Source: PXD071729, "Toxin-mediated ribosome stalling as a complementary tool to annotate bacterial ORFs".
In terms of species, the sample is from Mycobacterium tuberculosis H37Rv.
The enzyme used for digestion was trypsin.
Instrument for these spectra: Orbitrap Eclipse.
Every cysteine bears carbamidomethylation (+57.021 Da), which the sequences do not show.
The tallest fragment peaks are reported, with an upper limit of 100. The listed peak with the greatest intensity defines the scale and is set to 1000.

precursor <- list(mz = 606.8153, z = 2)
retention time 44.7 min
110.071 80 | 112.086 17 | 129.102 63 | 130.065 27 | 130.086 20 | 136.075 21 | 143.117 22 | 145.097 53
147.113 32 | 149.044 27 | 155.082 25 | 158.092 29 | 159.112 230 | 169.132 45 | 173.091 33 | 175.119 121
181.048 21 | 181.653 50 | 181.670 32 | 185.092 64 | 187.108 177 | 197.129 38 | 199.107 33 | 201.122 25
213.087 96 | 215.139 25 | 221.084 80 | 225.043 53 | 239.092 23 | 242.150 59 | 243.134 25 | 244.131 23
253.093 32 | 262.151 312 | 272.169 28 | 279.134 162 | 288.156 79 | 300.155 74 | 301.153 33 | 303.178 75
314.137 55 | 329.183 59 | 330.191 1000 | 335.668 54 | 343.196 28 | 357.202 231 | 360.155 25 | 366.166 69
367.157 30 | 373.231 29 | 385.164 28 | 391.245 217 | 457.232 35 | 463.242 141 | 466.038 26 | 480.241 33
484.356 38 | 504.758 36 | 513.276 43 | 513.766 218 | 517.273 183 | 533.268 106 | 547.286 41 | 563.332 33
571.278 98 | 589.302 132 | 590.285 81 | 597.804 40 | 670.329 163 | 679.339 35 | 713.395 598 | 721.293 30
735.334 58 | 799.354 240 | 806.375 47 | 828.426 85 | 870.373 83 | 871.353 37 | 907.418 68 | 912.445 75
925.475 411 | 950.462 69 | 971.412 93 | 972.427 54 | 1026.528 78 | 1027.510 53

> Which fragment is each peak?
175.119 y1 +R; 272.169 y2 +P; 517.273 y5 +SGT; 713.395 y7 +PV; 357.202 y7++; 828.426 y8 +D; 925.475 y9 +P; 463.242 y9++; 1026.528 y10 +T; 513.766 y10++; 187.108 b2 +SV; 288.156 b3 +T; 158.092 y1-NH3; 300.155 y6-NH3++; 504.758 y10-H2O++; 159.112 a2; 597.804 prec-H2O++; 244.131 internal VSG; 314.137 internal TPD; 112.086 immonium R-NH3

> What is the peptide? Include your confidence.
1. SVTPDPVSGTPR, secure